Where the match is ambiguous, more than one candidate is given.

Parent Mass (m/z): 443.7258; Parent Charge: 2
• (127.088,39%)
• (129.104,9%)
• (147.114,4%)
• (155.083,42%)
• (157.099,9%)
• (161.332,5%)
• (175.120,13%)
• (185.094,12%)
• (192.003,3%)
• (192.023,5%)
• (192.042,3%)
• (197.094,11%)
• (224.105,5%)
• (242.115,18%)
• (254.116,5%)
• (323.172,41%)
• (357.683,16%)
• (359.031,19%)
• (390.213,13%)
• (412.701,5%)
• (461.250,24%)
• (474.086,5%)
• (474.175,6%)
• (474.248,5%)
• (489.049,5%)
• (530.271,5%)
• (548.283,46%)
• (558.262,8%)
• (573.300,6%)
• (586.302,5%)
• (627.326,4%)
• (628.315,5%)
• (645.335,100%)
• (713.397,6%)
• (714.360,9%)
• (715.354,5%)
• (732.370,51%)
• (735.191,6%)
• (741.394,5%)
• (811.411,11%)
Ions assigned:
mz,ion
175.120,y1 +R
390.213,y3 +SQ
461.250,y4 +A
548.283,y5 +S
645.335,y6 +P
323.172,y6 2+
732.370,y7 +S
155.083,b2 +GP
242.115,b3 +S
530.271,y5-H2O
627.326,y6-H2O
628.315,y6-NH3
714.360,y7-H2O
357.683,y7-H2O 2+
811.411,y8-H2O
224.105,b3-H2O
127.088,a2
157.099,int(PS-CO)
185.094,int(PS)
Shortlist: {"GPSPSASQR": "99%"}
Modified residues: none | Chemical formula: C35H59N13O14 | Calculated mass: 885.4304 Da | Intensity explained: 78% | Bonds covered: 6 of 8 | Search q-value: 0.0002 | Precursor neutral mass: 885.437 Da | Order not shown by the fragments: G1-P2, S7-Q8

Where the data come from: The specimen is from Homo sapiens. Proteolysis was carried out with trypsin. Which instrument and fragmentation? Q Exactive and HCD.